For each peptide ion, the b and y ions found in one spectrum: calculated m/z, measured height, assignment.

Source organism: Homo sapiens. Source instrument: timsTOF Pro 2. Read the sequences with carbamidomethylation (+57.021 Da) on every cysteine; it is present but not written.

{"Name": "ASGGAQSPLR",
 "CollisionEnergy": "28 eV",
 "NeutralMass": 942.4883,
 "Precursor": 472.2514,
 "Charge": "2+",
 "peak_mz": [872.458,785.426,728.405,671.383,600.346,472.288,385.256,273.119],
 "rel_int": [0.12,0.42,0.52,0.12,1.00,0.92,0.29,0.26],
 "ion": ["y9","y8","y7","y6","y5","y4","y3","b4"]}

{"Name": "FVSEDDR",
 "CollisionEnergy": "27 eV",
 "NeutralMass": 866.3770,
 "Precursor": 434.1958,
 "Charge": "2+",
 "peak_mz": [720.316,621.247,534.215,405.173,290.146,247.144],
 "rel_int": [0.32,1.00,0.07,0.09,0.25,0.07],
 "ion": ["y6","y5","y4","y3","y2","b2"]}

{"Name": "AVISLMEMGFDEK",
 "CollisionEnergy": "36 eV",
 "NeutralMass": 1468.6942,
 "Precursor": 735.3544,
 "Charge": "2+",
 "peak_mz": [1186.512,1099.480,986.396,855.355,744.396,726.313,615.353,595.272,538.251,484.313,371.229,284.197],
 "rel_int": [0.24,0.52,0.90,0.35,0.41,0.58,0.17,0.51,0.13,1.00,0.84,0.73],
 "ion": ["y10","y9","y8","y7","b7","y6","b6","y5","y4","b5","b4","b3"]}

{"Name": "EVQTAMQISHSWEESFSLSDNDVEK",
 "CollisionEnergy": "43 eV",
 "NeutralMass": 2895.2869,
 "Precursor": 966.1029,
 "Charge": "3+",
 "peak_mz": [1270.566,1054.974,919.437,872.386,806.353,764.348,719.321,660.302,357.177,276.155],
 "rel_int": [0.73,0.87,0.77,0.67,0.48,0.19,1.00,0.38,0.73,0.81],
 "ion": ["y22(2+)","y18(2+)","y8","b15(2+)","y7","b13(2+)","y6","b6","b3","y2"]}

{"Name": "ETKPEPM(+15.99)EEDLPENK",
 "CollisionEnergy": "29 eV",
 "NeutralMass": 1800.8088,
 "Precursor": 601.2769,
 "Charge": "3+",
 "peak_mz": [973.447,771.337,722.319,715.362,609.271,601.748,600.335,585.288,560.745,487.251,456.245,293.148,261.156],
 "rel_int": [0.71,0.16,0.16,0.50,0.53,0.41,0.38,0.32,1.00,0.35,0.34,0.78,0.18],
 "ion": ["y8","b13(2+)","y12(2+)","y6","y10(2+)","b10(2+)","y5","b5","y9(2+)","y4","b4","b5(2+)","y2"]}

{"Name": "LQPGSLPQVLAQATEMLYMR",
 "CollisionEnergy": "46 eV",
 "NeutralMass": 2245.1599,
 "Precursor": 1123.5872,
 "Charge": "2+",
 "peak_mz": [1326.654,1213.570,1142.533,1104.641,1033.604,1014.475,943.438,920.520,842.390,821.452,713.347,693.393,596.340,582.307,483.256,469.223,396.224,306.159,242.150],
 "rel_int": [0.21,0.11,0.18,0.17,0.23,0.23,0.10,0.29,0.20,0.21,0.11,0.32,1.00,0.20,0.42,0.20,0.30,0.17,0.49],
 "ion": ["y11","y10","y9","b11","b10","y8","y7","b9","y6","b8","y5","b7","b6","y4","b5","y3","b4","y2","b2"]}

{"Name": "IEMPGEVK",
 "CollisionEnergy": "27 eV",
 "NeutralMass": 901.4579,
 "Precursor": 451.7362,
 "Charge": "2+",
 "peak_mz": [789.381,660.339,657.291,529.298,471.227,432.245,375.224,246.181,243.134],
 "rel_int": [0.65,0.92,0.33,1.00,0.39,0.55,0.27,0.34,0.34],
 "ion": ["y7","y6","b6","y5","b4","y4","y3","y2","b2"]}

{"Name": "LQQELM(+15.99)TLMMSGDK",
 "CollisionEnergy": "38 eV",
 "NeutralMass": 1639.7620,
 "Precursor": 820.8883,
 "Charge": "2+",
 "peak_mz": [1271.568,1142.525,1029.441,973.502,882.406,781.358,759.371,668.274,612.335,537.234,499.251,406.193,370.208,242.150],
 "rel_int": [0.61,0.32,0.65,0.48,0.29,0.16,0.35,0.65,0.59,0.97,1.00,0.59,0.85,0.45],
 "ion": ["y11","y10","y9","b8","y8","y7","b6","y6","b5","y5","b4","y4","b3","b2"]}

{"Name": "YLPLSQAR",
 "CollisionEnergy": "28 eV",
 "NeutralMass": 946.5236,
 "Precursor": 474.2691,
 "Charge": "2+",
 "peak_mz": [671.383,574.331,574.324,461.247,374.215,374.207,277.155],
 "rel_int": [0.78,0.73,0.39,1.00,0.16,0.13,0.12],
 "ion": ["y6","y5","b5","y4","y3","b3","b2"]}

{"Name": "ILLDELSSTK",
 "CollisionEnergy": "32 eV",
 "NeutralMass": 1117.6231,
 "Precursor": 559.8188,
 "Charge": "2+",
 "peak_mz": [1005.546,892.462,779.378,664.351,584.329,535.309,422.225,335.193,248.160,227.175],
 "rel_int": [0.68,0.88,1.00,0.45,0.08,0.29,0.25,0.19,0.85,0.23],
 "ion": ["y9","y8","y7","y6","b5","y5","y4","y3","y2","b2"]}

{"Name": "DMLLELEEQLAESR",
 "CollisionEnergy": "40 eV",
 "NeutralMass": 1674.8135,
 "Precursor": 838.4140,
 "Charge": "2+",
 "peak_mz": [1285.634,1203.585,1074.543,961.458,844.412,832.416,715.370,703.373,602.285,575.315,473.243,462.231,391.194,360.159,262.151,247.075],
 "rel_int": [0.08,0.07,0.20,0.10,0.62,0.19,0.23,0.08,0.57,0.51,0.28,0.63,0.40,1.00,0.33,0.17],
 "ion": ["b11","y10","y9","y8","b7","y7","b6","y6","b5","y5","b4","y4","y3","b3","y2","b2"]}

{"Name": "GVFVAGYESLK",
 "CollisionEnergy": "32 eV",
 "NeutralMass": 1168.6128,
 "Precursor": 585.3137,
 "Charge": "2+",
 "peak_mz": [1013.530,866.462,767.393,696.356,639.335,476.271,474.271,403.234,347.229,304.166,260.197],
 "rel_int": [0.02,0.51,1.00,0.50,0.06,0.19,0.03,0.16,0.13,0.27,0.13],
 "ion": ["y9","y8","y7","y6","y5","y4","b5","b4","y3","b3","y2"]}

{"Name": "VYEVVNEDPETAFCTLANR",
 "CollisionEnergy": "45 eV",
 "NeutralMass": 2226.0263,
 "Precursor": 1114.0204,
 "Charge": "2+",
 "peak_mz": [1394.637,1346.611,1279.610,1053.515,952.467,948.431,881.430,833.404,734.361,704.361,590.318,574.331,491.250,473.283,392.182,360.199,289.162,263.139],
 "rel_int": [0.33,0.14,0.18,0.15,0.15,0.64,0.36,0.52,1.00,0.55,0.58,0.34,0.95,0.19,0.71,0.69,0.62,0.47],
 "ion": ["y12","b12","y11","y9","y8","b8","y7","b7","y6","b6","b5","y5","b4","y4","b3","y3","y2","b2"]}

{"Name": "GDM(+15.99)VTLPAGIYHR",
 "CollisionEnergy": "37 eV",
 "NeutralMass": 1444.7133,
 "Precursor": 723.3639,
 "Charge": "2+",
 "peak_mz": [1126.637,1027.568,926.521,813.437,716.384,645.347,633.291,588.325,520.207,475.241,419.159,320.091,312.178],
 "rel_int": [0.10,0.14,0.16,1.00,0.16,0.37,0.12,0.20,0.33,0.21,0.18,0.24,0.15],
 "ion": ["y10","y9","y8","y7","y6","y5","b6","y4","b5","y3","b4","b3","y2"]}